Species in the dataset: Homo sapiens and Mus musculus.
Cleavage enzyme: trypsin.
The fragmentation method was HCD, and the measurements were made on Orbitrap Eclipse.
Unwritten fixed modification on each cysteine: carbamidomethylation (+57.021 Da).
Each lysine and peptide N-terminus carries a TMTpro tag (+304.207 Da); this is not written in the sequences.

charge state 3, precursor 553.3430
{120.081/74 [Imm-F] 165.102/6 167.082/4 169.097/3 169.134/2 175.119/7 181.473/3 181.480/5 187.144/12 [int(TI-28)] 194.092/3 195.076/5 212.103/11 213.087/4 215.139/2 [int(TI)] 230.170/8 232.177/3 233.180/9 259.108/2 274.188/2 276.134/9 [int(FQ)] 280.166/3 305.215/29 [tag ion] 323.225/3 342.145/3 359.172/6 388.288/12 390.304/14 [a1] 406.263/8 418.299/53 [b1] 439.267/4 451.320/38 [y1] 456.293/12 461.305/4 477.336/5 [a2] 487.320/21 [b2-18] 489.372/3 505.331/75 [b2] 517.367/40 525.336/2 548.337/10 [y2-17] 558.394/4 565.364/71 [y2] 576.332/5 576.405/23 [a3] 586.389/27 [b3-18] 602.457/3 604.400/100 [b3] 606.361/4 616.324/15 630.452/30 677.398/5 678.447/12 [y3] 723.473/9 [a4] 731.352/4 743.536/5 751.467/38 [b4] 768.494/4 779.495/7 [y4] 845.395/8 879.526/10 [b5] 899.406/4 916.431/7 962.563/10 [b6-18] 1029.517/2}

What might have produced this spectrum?
- LSVFQTINK (99%)

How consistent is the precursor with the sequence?
We calculate m/z 553.3426, so the error is +0.7 ppm.

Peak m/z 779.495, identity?
The peak at m/z 779.495 is assigned to y4, which represents the last 4 residues (TINK), charge 1+.